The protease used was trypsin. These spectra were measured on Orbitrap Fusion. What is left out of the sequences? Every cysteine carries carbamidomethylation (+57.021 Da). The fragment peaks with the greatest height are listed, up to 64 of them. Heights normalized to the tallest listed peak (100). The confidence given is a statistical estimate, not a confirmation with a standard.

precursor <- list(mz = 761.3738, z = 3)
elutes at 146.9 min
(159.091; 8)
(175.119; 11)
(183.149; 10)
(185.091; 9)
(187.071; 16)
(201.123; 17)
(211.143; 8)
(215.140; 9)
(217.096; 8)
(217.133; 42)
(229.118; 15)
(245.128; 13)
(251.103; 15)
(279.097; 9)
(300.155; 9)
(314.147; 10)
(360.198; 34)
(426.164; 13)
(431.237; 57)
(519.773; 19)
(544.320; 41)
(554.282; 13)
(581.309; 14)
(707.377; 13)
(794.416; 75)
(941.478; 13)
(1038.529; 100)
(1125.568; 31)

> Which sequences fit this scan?
ADIDYFFATLSPFSYLAGQR (prob. 0.99)

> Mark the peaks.
mz,ion
175.119,y(1)
360.198,y(3)
431.237,y(4)
544.320,y(5)
707.377,y(6)
794.416,y(7)
941.478,y(8)
1038.529,y(9)
519.773,y(9)++
1125.568,y(10)
187.071,b(2)
300.155,b(3)
554.282,y(10)-H2O++
185.091,internal SP
201.123,internal LS
215.140,internal TL
217.133,internal PF-CO
229.118,internal DI
245.128,internal PF
251.103,internal SY
279.097,internal DY
426.164,internal DYF

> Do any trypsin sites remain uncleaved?
None were missed.

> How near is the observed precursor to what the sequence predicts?
Using the theoretical m/z of 761.3758, one obtains an error of -2.6 ppm.

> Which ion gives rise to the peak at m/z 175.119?
The peak at m/z 175.119 comes from y(1), that is, the last residue (R), charge 1+.